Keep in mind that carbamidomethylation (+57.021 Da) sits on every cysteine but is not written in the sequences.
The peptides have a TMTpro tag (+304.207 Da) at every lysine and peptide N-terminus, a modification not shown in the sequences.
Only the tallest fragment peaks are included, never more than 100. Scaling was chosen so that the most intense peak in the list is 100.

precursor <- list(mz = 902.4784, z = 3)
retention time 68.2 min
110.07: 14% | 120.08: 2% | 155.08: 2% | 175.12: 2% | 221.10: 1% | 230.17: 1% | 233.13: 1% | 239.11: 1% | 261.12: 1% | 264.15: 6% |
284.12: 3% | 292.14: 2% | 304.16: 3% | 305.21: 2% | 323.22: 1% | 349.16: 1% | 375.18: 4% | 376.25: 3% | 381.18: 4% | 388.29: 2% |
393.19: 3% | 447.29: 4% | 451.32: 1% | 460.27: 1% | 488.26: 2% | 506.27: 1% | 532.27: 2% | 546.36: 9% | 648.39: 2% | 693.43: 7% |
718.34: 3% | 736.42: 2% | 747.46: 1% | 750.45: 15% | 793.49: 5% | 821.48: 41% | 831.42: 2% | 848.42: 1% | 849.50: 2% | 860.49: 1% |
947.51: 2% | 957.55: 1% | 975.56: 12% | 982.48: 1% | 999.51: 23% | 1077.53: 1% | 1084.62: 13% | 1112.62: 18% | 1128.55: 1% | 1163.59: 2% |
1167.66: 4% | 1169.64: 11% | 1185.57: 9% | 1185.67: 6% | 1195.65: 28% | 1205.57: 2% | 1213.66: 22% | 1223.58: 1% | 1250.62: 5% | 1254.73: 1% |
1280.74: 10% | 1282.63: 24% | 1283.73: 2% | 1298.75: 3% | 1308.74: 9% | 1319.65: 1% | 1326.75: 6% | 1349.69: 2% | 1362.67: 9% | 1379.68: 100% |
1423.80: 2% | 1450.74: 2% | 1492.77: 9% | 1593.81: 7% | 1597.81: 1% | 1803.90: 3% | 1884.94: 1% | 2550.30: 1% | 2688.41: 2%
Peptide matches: {"AAVFGAPGHTLPPGEPALGEVEER": "99%"}
Modified residues: only the fixed ones | Elemental formula: C115[13C]7H190N30[15N]2O37 | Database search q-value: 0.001 | Order taken from the database: P7-G8, P16-A17, G19-E20, V21-E22
Marked peaks:
- y1+, 175.12
- y2+, 304.16
- y4+, 532.27
- y6+, 718.34
- y7+, 831.42
- y9+, 999.51
- y10+, 1128.55
- y11+, 1185.57
- y12+, 1282.63
- y13+, 1379.68
- y14+, 1492.77
- y15+, 1593.81
- y18+, 1884.94
- b1+, 376.25
- b2+, 447.29
- b3+, 546.36
- b4+, 693.43
- b5+, 750.45
- b6+, 821.48
- b8+, 975.56
- b9+, 1112.62
- b10+, 1213.66
- b11+, 1326.75
- b12+, 1423.80
- y9-NH3+, 982.48
- y13-NH3+, 1362.67
- b8-H2O+, 957.55
- b10-H2O+, 1195.65
- b11-H2O+, 1308.74
- a6+, 793.49
- a9+, 1084.62
- a10+, 1185.67
- a11+, 1298.75
- internal PG, 155.08
- internal HT-H2O, 221.10
- internal HT, 239.11
- internal PGE, 284.12
- internal PGH, 292.14
- internal PPGE, 381.18
- internal PGHT, 393.19
- internal PGHTL, 506.27
- immonium H, 110.07
- immonium F, 120.08
- intact tag, 305.21

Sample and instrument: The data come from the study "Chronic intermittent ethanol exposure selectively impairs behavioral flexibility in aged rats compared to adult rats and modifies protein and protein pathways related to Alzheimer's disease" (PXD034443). organism=Rattus norvegicus. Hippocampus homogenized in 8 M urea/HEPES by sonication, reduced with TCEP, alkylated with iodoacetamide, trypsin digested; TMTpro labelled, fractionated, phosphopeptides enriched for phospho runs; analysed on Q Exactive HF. The sample: material: hippocampus; time: young adult (8 weeks old at start); tmt mix: ethanol gavage and water gavage rats; fraction: 22. Protein digestion was performed with trypsin. Analysis was carried out on Q Exactive HF.